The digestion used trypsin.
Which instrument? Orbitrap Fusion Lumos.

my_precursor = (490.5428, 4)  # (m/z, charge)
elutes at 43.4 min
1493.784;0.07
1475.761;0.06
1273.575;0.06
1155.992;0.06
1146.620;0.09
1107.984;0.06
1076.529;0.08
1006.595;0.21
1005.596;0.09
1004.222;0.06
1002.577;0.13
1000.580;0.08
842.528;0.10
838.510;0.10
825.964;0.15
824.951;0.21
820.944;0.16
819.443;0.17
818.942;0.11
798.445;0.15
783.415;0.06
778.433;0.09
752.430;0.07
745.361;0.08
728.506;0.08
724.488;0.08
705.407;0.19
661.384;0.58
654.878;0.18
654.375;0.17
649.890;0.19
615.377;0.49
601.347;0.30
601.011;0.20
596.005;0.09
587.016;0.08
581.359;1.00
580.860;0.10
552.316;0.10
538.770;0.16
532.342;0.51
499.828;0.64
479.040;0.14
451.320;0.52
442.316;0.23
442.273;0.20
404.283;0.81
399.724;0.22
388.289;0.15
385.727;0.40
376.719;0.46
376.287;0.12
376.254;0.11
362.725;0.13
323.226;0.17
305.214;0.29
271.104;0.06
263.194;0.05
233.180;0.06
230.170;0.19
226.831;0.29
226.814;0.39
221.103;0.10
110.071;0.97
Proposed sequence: [+304.2071]-VQT[+27.9949]HYDK[+304.2071]K[+304.2071] - fairly confident, 90%
Elemental formula: C70[13C]21H146N16[15N]6O24
Calculated mass: 1958.1407 Da
Mass error: +0.7 ppm
Matched intensity: 49%
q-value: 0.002
Source protein: Large ribosomal subunit protein uL24 (rplX, Q6MPB7)
Location: 42-49
Taxon: Bdellovibrio bacteriovorus
Measured neutral mass: 1958.142 Da
Fragment matches: 581.359 is y4++, 110.071 is imm H, 404.283 is b1, 499.828 is y3++, 661.384 is b3, 451.320 is y1, 532.342 is b2, 305.214 is cleaved tag, 442.316 is y2++, 399.724 is b4++, 649.890 is y5++, 705.407 is y6-H2O++, 538.770 is b6++, 798.445 is b4, 376.287 is a1, 778.433 is y7++, 1076.529 is b6